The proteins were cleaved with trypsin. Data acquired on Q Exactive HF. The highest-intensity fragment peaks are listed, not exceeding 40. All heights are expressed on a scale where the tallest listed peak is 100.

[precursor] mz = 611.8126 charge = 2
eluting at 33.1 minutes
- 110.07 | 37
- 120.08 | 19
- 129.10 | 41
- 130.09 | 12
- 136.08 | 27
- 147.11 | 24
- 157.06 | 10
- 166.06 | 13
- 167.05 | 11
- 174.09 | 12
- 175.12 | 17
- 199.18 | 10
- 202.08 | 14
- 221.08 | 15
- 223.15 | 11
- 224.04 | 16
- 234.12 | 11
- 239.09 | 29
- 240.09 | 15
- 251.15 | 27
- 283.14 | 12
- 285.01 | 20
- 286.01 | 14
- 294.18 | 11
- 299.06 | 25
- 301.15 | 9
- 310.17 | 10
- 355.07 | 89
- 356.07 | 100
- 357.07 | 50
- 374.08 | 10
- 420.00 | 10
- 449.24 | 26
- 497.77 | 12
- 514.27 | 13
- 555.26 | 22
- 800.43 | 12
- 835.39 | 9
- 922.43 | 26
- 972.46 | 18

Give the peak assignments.
110.07 is immonium H; 120.08 is immonium F; 129.10 is y1-H2O; 130.09 is y1-NH3; 136.08 is immonium Y; 147.11 is y1; 223.15 is a2; 251.15 is b2; 310.17 is y2; 514.27 is y4; 555.26 is y9^2+; 972.46 is y8

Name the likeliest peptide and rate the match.
LHDELTGFYK (fairly high, 90%)